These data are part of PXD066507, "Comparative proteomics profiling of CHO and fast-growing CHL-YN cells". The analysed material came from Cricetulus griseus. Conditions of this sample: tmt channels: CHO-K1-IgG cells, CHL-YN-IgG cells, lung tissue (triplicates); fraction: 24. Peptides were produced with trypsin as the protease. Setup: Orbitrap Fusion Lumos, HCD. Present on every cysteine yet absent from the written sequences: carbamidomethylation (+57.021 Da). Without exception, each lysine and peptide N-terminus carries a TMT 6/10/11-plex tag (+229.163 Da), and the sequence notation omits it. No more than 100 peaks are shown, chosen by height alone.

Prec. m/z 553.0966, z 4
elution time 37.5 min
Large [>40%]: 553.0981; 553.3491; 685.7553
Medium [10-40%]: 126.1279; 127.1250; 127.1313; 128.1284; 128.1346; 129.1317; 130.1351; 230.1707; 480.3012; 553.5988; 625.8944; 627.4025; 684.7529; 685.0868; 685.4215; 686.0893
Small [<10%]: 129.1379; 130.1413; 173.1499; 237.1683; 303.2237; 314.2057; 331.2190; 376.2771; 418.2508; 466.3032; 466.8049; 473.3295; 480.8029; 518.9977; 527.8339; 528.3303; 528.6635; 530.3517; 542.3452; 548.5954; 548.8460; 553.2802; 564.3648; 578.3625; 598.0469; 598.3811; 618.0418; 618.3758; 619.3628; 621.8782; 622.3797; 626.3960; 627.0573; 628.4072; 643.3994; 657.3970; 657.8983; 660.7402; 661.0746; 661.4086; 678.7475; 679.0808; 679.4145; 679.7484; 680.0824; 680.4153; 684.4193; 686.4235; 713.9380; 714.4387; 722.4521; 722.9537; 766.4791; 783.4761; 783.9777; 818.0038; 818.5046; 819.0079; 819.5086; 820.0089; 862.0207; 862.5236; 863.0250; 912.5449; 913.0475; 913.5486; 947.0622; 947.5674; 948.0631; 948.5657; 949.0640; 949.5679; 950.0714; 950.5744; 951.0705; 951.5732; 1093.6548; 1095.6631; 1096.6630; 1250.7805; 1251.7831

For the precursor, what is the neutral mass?
Taking the proton mass 1.00728 off the m/z and then multiplying by 4 gives 2208.357 Da.

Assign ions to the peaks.
376.2771 (y1) | 473.3295 (y2) | 237.1683 (y2++) | 530.3517 (y3) | 627.4025 (y4) | 314.2057 (y4++) | 527.8339 (y8++) | 1250.7805 (y10) | 625.8944 (y10++) | 598.0469 (y13+++) | 627.0573 (y14+++) | 331.2190 (b1) | 418.2508 (b2) | 480.3012 (b5++) | 578.3625 (b7++) | 621.8782 (b8++) | 657.3970 (b9++) | 713.9380 (b10++) | 528.3303 (b11+++) | 766.4791 (y5-NH3) | 783.4761 (b11-NH3++) | 303.2237 (a1) | 548.5954 (precursor-H2O++++) | 548.8460 (precursor-NH3++++) | 553.0981 (precursor++++) | 230.1707 (cleaved tag) | 126.1279 (reporter) | 127.1250 (reporter) | 127.1313 (reporter) | 128.1284 (reporter) | 128.1346 (reporter) | 129.1317 (reporter) | 129.1379 (reporter) | 130.1351 (reporter) | 130.1413 (reporter) | 480.8029 (b5++ iso1) | 528.6635 (b11+++ iso1) | 553.3491 (precursor++++ iso1) | 553.5988 (precursor++++ iso2) | 598.3811 (y13+++ iso1) | 622.3797 (b8++ iso1) | 626.3960 (y10++ iso1) | 628.4072 (y4 iso1) | 657.8983 (b9++ iso1) | 714.4387 (b10++ iso1) | 783.9777 (b11-NH3++ iso1) | 1251.7831 (y10 iso1)

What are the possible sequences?
TSPSKPVSALRPGPK
Conf.: 99%
Alternative assignments: none found

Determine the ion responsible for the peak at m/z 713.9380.
That peak, m/z 713.9380, is b10++: the first 10 residues (TSPSKPVSAL), charge 2+.